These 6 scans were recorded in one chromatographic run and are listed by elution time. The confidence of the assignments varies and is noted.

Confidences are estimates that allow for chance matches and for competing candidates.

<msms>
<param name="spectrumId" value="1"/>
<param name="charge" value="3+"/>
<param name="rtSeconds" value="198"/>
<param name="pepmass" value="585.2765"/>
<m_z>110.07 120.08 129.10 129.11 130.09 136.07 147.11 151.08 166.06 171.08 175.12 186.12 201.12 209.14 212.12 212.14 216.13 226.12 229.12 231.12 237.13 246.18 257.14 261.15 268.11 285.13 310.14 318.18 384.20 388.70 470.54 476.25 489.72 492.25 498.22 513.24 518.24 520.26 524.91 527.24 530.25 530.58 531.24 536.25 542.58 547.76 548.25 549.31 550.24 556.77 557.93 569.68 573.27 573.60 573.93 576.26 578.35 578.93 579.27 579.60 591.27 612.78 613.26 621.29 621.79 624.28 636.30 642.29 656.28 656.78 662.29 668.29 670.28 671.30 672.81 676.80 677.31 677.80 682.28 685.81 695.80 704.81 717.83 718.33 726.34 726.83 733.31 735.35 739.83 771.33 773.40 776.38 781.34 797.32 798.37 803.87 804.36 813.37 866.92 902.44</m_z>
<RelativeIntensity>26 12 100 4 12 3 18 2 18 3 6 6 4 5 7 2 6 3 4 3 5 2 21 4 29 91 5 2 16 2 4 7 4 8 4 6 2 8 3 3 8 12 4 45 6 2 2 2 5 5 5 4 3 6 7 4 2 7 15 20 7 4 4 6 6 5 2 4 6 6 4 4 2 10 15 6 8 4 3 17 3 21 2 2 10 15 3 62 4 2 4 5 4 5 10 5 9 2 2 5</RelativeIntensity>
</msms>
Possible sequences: unknown

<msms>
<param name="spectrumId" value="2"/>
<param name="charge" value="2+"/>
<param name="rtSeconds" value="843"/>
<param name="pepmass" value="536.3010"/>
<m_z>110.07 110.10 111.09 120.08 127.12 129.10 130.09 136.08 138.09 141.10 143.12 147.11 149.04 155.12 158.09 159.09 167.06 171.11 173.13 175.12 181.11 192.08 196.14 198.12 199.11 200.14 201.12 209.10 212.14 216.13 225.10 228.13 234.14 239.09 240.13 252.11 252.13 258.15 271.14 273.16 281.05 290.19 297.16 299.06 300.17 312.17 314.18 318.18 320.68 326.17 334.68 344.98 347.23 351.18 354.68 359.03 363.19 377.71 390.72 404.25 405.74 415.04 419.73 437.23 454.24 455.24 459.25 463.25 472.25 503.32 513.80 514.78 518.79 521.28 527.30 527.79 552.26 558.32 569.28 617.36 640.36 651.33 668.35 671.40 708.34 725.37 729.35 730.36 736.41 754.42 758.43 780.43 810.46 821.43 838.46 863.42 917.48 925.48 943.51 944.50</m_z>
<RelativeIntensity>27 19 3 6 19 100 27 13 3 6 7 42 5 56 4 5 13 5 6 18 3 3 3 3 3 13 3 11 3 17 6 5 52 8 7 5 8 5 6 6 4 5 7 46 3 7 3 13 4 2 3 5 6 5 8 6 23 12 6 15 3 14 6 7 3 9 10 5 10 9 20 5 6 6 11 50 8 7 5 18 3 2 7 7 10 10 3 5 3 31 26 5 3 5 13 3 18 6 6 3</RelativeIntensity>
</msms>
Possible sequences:
1. (+26)-KYHNVGLSK, 0.90
Precursor mass error: +0.2 ppm | Order not fixed by the main ion series: none
Peak assignments:
110.07 imm(H)
127.12 a1
129.10 y1-H2O
130.09 y1-NH3
136.08 imm(Y)
143.12 internal GL-CO
147.11 y1
155.12 b1
171.11 internal GL
173.13 internal LS-CO
201.12 internal LS
216.13 y2-H2O
234.14 y2
240.13 internal GLS-H2O
252.11 internal HN
258.15 internal GLS
271.14 internal NVG
290.19 a2
300.17 b2-H2O
318.18 b2
326.17 b5-NH3^2
334.68 b5^2
347.23 y3
351.18 internal HNV
354.68 b6-NH3^2
363.19 b6^2
377.71 y7^2
404.25 y4
419.73 b7^2
437.23 b3-H2O
454.24 b8-H2O^2
455.24 b3
459.25 y8^2
463.25 b8^2
503.32 y5
527.30 parent-H2O^2
527.79 parent-NH3^2
552.26 b4-NH3
569.28 b4
617.36 y6
640.36 a5
668.35 b5
708.34 b6-NH3
725.37 b6
736.41 y7-H2O
754.42 y7
810.46 a7
821.43 b7-NH3
838.46 b7
917.48 y8
925.48 b8

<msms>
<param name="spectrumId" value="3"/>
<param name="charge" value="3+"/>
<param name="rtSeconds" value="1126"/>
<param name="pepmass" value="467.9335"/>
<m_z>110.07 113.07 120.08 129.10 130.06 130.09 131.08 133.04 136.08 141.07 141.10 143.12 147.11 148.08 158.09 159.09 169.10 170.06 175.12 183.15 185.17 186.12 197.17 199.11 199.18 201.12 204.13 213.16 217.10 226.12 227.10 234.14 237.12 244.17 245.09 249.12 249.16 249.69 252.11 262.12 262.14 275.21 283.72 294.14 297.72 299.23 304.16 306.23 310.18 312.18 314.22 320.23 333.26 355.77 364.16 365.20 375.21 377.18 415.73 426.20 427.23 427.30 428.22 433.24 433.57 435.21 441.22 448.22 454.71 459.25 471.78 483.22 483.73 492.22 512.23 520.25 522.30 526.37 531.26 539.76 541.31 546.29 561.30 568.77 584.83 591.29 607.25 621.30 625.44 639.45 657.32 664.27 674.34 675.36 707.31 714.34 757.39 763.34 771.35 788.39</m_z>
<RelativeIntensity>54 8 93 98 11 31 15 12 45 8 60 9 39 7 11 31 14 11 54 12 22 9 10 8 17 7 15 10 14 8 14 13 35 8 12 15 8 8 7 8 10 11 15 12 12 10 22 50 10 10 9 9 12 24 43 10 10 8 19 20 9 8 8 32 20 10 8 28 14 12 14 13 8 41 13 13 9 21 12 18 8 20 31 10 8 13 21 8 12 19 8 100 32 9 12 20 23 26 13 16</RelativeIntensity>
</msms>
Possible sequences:
1. (cam)-KKLVIVGDGAC(cam)GK, 0.55
2. K(cam)KLVIVGDGAC(cam)GK, 0.10
3. KK(cam)LVIVGDGAC(cam)GK, 0.05
4. something unlisted, 0.30
The peaks do not settle the modification site.
Peak assignments (best match):
129.10 y1-H2O
130.09 y1-NH3
133.04 imm(C(cam))
147.11 y1
186.12 b1
204.13 y2
314.22 b2
320.23 b5^2
364.16 y3
427.30 b3
435.21 y4
492.22 y5
526.37 b4
607.25 y6
639.45 b5
664.27 y7
763.34 y8

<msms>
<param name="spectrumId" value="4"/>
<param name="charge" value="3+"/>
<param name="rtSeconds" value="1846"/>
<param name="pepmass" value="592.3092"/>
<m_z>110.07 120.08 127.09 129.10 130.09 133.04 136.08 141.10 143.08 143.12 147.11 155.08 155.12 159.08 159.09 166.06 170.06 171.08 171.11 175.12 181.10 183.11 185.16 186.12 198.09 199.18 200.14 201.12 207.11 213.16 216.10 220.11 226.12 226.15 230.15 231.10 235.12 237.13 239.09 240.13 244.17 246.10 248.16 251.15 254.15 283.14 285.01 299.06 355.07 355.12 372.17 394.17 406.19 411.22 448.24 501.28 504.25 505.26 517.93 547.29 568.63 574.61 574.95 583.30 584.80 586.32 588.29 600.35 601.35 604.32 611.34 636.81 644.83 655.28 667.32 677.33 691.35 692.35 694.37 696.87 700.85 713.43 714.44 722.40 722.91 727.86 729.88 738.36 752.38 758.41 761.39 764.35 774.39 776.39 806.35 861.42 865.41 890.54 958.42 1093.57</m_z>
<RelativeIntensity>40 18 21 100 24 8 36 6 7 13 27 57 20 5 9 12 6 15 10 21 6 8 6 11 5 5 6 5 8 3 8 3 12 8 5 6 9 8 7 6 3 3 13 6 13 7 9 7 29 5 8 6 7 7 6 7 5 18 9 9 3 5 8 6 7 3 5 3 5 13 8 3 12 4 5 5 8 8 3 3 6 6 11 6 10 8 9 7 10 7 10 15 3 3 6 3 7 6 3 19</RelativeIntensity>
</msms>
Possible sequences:
1. (+26)-AGVENGKPTHFTVYTK, 0.85
2. something unlisted, 0.15
Precursor mass error: +0.4 ppm | Order not fixed by the main ion series: A1-G2, N5-K7, P8-T9, T12-V13
Peak assignments:
110.07 imm(H)
120.08 imm(F)
127.09 a2
129.10 y1-H2O
130.09 y1-NH3
136.08 imm(Y)
147.11 y1
155.08 b2
226.15 a3
230.15 y2-H2O
248.16 y2
254.15 b3
411.22 y3
448.24 y7^2
547.29 y9^2
611.34 y5
696.87 y12^2
752.38 y13-H2O^2
758.41 y6
761.39 y13^2
1093.57 y9

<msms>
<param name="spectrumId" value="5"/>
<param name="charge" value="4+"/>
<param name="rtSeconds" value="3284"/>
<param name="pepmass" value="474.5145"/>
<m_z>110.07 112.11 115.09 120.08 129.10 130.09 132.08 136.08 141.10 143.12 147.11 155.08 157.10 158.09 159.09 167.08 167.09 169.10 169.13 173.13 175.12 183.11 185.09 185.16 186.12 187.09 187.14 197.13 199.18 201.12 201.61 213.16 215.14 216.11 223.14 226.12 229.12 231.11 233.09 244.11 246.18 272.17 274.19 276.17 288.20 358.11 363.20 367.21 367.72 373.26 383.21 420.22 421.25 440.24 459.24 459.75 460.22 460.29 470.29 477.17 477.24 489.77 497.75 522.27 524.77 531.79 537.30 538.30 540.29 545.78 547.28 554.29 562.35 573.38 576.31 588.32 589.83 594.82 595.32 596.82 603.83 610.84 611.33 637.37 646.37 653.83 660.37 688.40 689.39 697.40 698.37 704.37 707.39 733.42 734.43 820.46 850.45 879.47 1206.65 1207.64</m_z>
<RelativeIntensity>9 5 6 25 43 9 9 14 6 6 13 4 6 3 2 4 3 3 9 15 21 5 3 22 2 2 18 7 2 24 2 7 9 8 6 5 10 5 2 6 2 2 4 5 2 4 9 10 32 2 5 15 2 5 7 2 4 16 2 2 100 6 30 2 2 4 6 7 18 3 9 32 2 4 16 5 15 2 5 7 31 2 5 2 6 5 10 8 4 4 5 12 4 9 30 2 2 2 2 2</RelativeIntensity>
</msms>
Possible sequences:
1. LDKSQIH(cam)DIVLVGGSTR, 0.45
2. (cam)-LDKSQIHDIVLVGGSTR, 0.15
3. LDK(cam)SQIHDIVLVGGSTR, 0.10
4. something unlisted, 0.30
The peaks do not settle the modification site.
Peak assignments (best match):
110.07 imm(H)
158.09 y1-NH3
175.12 y1
201.12 a2
201.61 y4-H2O^2
229.12 b2
276.17 y2
363.20 y3
420.22 y4
440.24 b7^2
477.24 y5
497.75 b8^2
522.27 internal H(cam)DIV
545.78 b9-NH3^2
554.29 b9^2
576.31 y6
594.82 b10-H2O^2
595.32 b10-NH3^2
596.82 y11-H2O^2
603.83 b10^2
660.37 b11^2
689.39 y7
879.47 b7
1206.65 b10

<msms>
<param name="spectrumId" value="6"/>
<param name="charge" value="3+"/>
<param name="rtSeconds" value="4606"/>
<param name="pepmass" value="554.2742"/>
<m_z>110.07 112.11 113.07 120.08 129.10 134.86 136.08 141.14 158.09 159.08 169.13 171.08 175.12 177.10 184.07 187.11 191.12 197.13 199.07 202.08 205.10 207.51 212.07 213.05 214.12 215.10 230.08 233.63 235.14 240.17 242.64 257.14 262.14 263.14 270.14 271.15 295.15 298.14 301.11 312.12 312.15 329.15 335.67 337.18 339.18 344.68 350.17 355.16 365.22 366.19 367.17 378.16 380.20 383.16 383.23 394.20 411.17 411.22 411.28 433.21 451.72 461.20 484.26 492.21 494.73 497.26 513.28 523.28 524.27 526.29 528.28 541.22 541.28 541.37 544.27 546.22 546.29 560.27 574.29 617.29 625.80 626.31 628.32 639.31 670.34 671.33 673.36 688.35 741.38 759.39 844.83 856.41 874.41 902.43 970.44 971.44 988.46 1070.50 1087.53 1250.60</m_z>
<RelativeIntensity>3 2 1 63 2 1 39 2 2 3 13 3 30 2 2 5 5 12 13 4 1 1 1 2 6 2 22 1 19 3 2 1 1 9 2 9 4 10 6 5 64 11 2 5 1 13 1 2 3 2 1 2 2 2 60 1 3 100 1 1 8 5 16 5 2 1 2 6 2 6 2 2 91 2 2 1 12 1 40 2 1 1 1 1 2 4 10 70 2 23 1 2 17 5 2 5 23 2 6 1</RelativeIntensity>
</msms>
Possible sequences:
1. (+26)-LGDVYVNDAFGTAHR, 0.90
Precursor mass error: +0.2 ppm | Order not fixed by the main ion series: L1-G2, T12-H14
Peak assignments:
110.07 imm(H)
112.11 a1
120.08 imm(F)
136.08 imm(Y)
158.09 y1-NH3
159.08 internal GT
169.13 a2
175.12 y1
177.10 internal FG-CO
187.11 internal DV-CO
197.13 b2
202.08 internal ND-CO
205.10 internal FG
214.12 internal VN
215.10 internal DV
230.08 internal ND
233.63 y4-H2O^2
235.14 internal VY-CO
242.64 y4^2
262.14 y5-H2O^2
263.14 internal VY
271.15 y5^2
295.15 y2-NH3
301.11 internal NDA
312.15 b3
329.15 internal VND
335.67 y6-H2O^2
344.68 y6^2
366.19 y3-NH3
367.17 internal GTAH
378.16 internal DVY
380.20 y7^2
383.23 a4
411.22 b4
484.26 y4
492.21 internal YVND
494.73 y9^2
523.28 y5-H2O
541.28 y5
544.27 y10^2
546.29 a5
574.29 b5
625.80 y11^2
670.34 y6-H2O
671.33 y6-NH3
673.36 b6
688.35 y6
741.38 y7-H2O
759.39 y7
856.41 y8-H2O
874.41 y8
902.43 b8
970.44 y9-H2O
988.46 y9
1070.50 y10-NH3
1087.53 y10

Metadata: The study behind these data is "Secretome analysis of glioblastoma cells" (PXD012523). This one is from Homo sapiens. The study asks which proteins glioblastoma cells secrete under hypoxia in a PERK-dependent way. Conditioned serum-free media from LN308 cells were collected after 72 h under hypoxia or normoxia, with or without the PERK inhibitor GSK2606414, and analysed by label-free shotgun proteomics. Experimental condition: strain: LN308 glioblastoma cell line; material: conditioned medium (secretome); medium: serum-free DMEM; extract: ethanol-precipitated proteins, tryptic digest. Peptides were produced with trypsin as the protease. Setup: Q Exactive, HCD.